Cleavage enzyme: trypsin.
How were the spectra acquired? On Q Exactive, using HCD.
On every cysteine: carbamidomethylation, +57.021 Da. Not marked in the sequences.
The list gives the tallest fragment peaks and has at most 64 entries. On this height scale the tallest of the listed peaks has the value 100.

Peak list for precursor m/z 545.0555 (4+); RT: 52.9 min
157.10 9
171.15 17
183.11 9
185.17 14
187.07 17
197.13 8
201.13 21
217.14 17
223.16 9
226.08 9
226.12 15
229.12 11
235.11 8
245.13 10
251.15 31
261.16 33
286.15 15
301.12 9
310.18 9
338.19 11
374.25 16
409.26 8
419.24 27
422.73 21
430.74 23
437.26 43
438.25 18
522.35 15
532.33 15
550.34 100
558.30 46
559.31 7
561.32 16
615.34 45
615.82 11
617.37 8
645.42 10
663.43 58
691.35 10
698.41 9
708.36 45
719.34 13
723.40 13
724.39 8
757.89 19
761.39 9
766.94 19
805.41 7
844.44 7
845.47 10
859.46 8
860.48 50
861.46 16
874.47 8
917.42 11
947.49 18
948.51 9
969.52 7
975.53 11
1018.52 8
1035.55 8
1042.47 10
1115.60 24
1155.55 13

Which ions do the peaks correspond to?
| m/z | ion |
|---|---|
| 261.16 | y2 +NK |
| 374.25 | y3 +L |
| 723.40 | y6 +SYV |
| 860.48 | y7 +H |
| 430.74 | y7++ |
| 947.49 | y8 +S |
| 1115.60 | y10 +PA |
| 558.30 | y10++ |
| 708.36 | y13++ +GEN |
| 757.89 | y14++ +V |
| 251.15 | b2 +HL |
| 338.19 | b3 +S |
| 437.26 | b4 +V |
| 550.34 | b5 +I |
| 663.43 | b6 +L |
| 310.18 | y5-NH3++ |
| 805.41 | y15-H2O++ |
| 419.24 | b4-H2O |
| 532.33 | b5-H2O |
| 645.42 | b6-H2O |
| 844.44 | b16-NH3++ |
| 223.16 | a2 |
| 522.35 | a5 |
| 157.10 | int(VG) |
| 183.11 | int(LS-H2O) |
| 187.07 | int(GE) |
| 201.13 | int(LS) |
| 286.15 | int(VGE) |
| 301.12 | int(GEN) |

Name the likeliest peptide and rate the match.
  HLSVILVGENPASHSYVLNK [99%]

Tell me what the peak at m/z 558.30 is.
The peak at m/z 558.30 comes from y10++, that is, the last 10 residues (PASHSYVLNK), charge 2+.

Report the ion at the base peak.
Ion b5 is the peak at m/z 550.34: the first 5 residues (HLSVI), charge 1+.

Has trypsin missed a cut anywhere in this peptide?
No missed sites.

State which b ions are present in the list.
b2, b3, b4, b5 and b6.